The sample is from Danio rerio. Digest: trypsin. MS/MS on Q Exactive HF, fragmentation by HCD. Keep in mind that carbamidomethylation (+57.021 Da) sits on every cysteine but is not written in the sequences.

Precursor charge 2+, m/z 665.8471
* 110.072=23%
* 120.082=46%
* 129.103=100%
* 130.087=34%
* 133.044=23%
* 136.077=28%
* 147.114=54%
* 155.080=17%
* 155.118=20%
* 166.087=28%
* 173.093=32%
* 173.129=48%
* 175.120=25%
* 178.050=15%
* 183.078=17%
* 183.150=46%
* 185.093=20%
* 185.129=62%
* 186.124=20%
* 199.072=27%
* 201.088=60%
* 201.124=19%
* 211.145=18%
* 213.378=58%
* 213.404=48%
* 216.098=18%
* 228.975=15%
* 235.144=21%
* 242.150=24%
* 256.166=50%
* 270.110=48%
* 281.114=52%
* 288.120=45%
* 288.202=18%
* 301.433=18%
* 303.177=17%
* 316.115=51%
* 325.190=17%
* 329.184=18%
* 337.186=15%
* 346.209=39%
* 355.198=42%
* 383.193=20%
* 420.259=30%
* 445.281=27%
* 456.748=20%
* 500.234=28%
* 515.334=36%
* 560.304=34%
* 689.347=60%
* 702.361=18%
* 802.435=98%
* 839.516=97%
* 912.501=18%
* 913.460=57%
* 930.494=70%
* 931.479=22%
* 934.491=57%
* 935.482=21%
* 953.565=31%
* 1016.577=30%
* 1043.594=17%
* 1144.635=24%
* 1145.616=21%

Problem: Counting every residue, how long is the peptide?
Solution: 12 residues in total.

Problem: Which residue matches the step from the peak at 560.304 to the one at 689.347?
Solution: Measured gap 129.043 versus residue mass 129.043: a match to glutamate (E).

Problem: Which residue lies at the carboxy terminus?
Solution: Residue: lysine (K).

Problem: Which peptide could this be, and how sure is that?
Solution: EASIQLEDVAQK (very strong)

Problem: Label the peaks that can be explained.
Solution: 147.114 y(1) +K | 346.209 y(3) +AQ | 445.281 y(4) +V | 560.304 y(5) +D | 689.347 y(6) +E | 802.435 y(7) +L | 930.494 y(8) +Q | 201.088 b(2) +EA | 288.120 b(3) +S | 129.103 y(1)-H2O | 130.087 y(1)-NH3 | 329.184 y(3)-NH3 | 913.460 y(8)-NH3 | 456.748 y(8)-H2O++ | 183.078 b(2)-H2O | 270.110 b(3)-H2O | 383.193 b(4)-H2O | 173.093 a(2)